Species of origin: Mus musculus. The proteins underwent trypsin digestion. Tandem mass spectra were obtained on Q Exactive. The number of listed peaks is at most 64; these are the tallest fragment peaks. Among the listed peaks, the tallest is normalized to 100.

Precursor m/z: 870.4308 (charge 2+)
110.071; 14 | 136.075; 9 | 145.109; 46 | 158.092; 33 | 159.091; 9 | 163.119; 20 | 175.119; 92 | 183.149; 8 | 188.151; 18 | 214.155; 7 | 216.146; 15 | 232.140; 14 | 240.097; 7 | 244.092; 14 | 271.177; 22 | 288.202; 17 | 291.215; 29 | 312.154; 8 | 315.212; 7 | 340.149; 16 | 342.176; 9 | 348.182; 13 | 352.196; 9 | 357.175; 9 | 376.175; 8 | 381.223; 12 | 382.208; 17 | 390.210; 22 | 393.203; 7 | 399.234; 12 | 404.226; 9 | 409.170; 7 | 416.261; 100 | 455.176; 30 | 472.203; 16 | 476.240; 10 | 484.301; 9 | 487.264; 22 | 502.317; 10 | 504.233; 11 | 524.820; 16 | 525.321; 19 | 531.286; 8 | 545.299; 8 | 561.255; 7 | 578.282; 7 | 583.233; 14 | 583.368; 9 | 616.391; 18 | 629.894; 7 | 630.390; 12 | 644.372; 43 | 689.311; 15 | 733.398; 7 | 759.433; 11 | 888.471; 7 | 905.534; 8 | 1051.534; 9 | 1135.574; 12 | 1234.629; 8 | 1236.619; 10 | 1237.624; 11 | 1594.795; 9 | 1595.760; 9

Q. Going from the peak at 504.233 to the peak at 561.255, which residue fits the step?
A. gap=57.022; residue=glycine (G); residue mass=57.021

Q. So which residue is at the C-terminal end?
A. Arginine, R.

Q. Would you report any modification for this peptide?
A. Yes, the peptide carries an iTRAQ 4-plex tag on the N-terminus and carbamidomethylation on C2.

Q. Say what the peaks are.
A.
175.119 y1
288.202 y2
416.261 y3
545.299 y4
759.433 y6
888.471 y7
1051.534 y8
1236.619 y10
216.146 b1
376.175 b2
504.233 b3
561.255 b4
689.311 b5
158.092 y1-NH3
271.177 y2-NH3
399.234 y3-NH3
188.151 a1
348.182 a2
476.240 a3
136.075 immonium Y
145.109 cleaved tag
1237.624 y10 isotope

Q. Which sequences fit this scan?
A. [iTRAQ4plex]-AC[Carbamidomethyl]QGQYETIEQLR - 0.99

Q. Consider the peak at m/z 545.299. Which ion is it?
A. The ion y4 gives the peak at m/z 545.299; it corresponds to the last 4 residues (EQLR), charge 1+.

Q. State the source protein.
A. TBC1 domain family member 10A (Tbc1d10a, P58802), residues 323 to 335.